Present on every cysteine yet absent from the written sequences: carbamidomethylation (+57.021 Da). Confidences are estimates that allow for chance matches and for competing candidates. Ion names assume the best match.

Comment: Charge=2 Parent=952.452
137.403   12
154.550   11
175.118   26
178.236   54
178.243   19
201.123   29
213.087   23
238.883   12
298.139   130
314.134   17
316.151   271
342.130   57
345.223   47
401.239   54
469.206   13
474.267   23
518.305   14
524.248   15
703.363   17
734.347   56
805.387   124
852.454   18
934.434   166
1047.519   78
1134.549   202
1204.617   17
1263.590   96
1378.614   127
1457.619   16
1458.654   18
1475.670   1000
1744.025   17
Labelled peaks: 175.118: y1, 345.223: y3, 474.267: y4, 734.347: y6, 805.387: y7, 934.434: y8, 1047.519: y9, 1134.549: y10, 1263.590: y11, 1378.614: y12, 1475.670: y13, 201.123: b2, 316.151: b3, 1458.654: y13-NH3, 298.139: b3-H2O, 213.087: int PD, 342.130: int PDE
Best candidate: LSDLPDESLEAMEEGLR
Estimated confidence: very high, 99%
Could also be: n/a
Intensity explained: 89%
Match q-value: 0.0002
Protein match: Nesprin-1-like isoform X1 (LOC113497210, A0A7E5VVT2)
Order taken from the database: L1-S2, M12-E13, G15-L16

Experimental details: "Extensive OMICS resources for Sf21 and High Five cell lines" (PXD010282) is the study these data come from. Organisms in this study: Spodoptera frugiperda and Trichoplusia ni. The sample: strain: High Five; material: cells; extract: tryptic peptides, high pH reversed-phase prefractionated; method: MaxQuant Andromeda peak list, HCD FTMS. The enzyme used for digestion was trypsin. These are deconvoluted peaks, so an ion of higher charge, the precursor included, can appear at its 1+ m/z.